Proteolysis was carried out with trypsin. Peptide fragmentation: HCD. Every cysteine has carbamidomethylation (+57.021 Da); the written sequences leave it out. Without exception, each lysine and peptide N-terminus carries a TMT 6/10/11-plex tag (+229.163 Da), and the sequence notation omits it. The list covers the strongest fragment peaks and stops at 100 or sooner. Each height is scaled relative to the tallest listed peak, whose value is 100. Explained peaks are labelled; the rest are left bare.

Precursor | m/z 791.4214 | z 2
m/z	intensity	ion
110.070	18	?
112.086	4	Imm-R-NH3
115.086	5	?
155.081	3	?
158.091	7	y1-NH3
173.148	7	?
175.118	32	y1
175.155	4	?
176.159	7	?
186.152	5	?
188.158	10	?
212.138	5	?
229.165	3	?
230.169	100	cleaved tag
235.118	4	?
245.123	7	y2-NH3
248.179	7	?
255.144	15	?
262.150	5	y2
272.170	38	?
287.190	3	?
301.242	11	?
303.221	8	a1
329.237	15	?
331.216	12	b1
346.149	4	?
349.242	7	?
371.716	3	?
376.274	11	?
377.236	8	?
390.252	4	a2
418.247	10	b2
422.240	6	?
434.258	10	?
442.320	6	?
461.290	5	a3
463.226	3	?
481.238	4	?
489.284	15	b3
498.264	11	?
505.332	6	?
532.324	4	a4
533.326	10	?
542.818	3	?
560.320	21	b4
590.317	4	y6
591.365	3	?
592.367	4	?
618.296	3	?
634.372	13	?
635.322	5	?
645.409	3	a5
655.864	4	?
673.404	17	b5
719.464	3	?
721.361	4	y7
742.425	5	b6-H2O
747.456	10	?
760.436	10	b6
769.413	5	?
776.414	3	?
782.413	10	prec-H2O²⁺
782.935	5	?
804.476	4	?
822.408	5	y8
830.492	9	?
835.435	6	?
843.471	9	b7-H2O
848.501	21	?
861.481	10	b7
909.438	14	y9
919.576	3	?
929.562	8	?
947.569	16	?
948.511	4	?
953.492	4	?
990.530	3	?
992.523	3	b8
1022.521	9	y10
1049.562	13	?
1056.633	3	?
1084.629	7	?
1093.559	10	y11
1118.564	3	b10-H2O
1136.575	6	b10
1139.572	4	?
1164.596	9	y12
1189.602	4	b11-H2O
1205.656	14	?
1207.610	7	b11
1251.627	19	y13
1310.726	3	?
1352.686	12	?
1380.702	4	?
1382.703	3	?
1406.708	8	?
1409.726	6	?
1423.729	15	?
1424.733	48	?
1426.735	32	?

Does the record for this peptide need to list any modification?
Negative.

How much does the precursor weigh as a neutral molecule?
That works out to 1580.828 Da: (m/z − 1.00728) × 2.

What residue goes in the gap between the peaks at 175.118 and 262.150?
A difference of 87.032 is observed; it matches serine (S), residue mass 87.032.

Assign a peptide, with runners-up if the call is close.
TSAALSTMGSAISR, 0.99

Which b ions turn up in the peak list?
b1, b2, b3, b4, b5, b6, b7, b8, b10 and b11.